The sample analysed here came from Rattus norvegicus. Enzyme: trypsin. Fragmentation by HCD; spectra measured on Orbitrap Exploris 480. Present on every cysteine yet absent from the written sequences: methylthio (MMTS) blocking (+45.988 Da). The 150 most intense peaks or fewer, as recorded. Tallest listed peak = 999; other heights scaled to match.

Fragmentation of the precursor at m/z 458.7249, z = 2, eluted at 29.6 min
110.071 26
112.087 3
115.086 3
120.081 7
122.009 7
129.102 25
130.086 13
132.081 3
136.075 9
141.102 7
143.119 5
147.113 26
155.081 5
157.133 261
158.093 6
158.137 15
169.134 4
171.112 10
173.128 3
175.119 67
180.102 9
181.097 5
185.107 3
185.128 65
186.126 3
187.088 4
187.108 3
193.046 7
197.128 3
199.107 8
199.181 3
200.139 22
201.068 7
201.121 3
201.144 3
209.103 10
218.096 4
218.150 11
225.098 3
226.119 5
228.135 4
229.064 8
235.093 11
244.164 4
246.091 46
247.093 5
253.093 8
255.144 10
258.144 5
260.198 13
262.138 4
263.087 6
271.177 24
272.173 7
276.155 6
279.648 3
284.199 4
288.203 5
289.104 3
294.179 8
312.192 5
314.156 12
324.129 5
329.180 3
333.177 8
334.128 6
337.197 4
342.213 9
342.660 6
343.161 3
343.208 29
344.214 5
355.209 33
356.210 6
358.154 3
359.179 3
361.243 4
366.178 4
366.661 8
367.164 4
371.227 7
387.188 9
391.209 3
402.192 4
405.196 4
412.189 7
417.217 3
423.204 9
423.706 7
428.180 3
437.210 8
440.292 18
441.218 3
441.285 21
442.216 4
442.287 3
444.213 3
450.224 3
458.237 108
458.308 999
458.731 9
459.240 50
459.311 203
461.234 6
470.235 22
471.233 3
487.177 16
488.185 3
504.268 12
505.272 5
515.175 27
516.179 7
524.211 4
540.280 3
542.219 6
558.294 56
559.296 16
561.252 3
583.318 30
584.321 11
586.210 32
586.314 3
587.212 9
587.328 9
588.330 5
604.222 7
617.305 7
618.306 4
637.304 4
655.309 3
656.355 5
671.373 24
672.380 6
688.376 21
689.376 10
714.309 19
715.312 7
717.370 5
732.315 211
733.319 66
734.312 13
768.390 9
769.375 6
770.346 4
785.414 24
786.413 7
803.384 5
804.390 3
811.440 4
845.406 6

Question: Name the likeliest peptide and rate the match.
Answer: AICLDHAK, secure

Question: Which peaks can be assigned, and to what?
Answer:
ion	m/z
y_1	147.113
y_2	218.150
y_3	355.209
y_4	470.235
y_5	583.318
y_6	732.315
y_6++	366.661
y_7	845.406
y_7++	423.204
b_2	185.128
b_3	334.128
y_1-H2O	129.102
y_1-NH3	130.086
y_2-H2O	200.139
y_2-NH3	201.121
y_3-H2O	337.197
y_6-H2O	714.309
a_2	157.133
int(HA)	209.103
int(DH-CO)	225.098
int(IC-CO)	235.093
int(DH)	253.093
int(IC)	263.087
int(DHA)	324.129
int(LDH)	366.178
int(LDHA)	437.210
int(CLDH)	515.175
H immonium	110.071
a_2 M+1	158.137
y_2-H2O M+1	201.144
y_3 M+1	356.210
y_6++ M+1	367.164
y_7++ M+1	423.706
int(CLDH) M+1	516.179
y_5 M+1	584.321
y_6-H2O M+1	715.312
y_6 M+1	733.319
Another precursor seems to contribute: NLTGLNQR/2 at m/z 458.25, with y_1 175.119, b_2 228.135, b_3 329.180, y_3 417.217, y_5 587.328, y_6 688.376